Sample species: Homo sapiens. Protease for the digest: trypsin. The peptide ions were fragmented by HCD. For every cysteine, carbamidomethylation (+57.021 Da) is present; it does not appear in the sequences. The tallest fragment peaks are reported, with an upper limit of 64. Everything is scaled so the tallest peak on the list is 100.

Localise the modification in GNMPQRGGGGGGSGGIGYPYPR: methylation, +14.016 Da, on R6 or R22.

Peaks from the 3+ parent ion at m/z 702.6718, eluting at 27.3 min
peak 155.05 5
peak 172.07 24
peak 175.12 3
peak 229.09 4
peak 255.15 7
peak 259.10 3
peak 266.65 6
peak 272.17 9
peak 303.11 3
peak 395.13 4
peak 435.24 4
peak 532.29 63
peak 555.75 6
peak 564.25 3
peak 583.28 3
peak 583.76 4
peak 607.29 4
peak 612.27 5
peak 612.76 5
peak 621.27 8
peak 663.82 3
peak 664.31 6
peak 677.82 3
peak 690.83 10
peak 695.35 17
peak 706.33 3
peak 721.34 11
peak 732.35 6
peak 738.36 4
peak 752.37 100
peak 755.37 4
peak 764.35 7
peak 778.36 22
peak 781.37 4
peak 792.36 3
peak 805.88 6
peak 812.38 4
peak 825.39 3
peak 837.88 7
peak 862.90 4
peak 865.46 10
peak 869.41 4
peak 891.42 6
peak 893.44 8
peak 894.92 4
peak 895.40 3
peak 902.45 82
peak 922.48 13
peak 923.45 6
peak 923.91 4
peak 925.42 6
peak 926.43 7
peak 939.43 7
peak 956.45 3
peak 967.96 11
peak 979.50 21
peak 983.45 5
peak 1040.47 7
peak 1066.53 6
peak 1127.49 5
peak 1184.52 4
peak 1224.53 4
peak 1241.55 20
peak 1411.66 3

The answer is R6, corresponding to GNMPQR(me)GGGGGGSGGIGYPYPR. What is seen for y4 at 532.29, y6 at 752.37 and y9 at 979.50 fits R6 and does not fit R22.

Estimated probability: 99%
Interpreted peaks: b2-NH3 at 155.05 | b2 at 172.07 | y1 at 175.12 | internal-GGGG at 229.09 | y2-NH3 at 255.15 | internal-GGGS at 259.10 | y4²⁺ at 266.65 | y2 at 272.17 | b3 at 303.11 | y3 at 435.24 | y4 at 532.29 | b13²⁺ at 564.25 | b14-H2O²⁺ at 583.76 | b15-H2O²⁺ at 612.27 | b15-NH3²⁺ at 612.76 | b15²⁺ at 621.27 | b16²⁺ at 677.82 | y5 at 695.35 | b17²⁺ at 706.33 | y6 at 752.37 | y17-NH3²⁺ at 781.37 | b8 at 812.38 | y7 at 865.46 | b9 at 869.41 | y19-H2O²⁺ at 893.44 | y19²⁺ at 902.45 | y8 at 922.48 | b10 at 926.43 | y20²⁺ at 967.96 | y9 at 979.50 | b11 at 983.45 | b12 at 1040.47 | y10 at 1066.53 | b13 at 1127.49 | b14 at 1184.52 | b15 at 1241.55 | b17 at 1411.66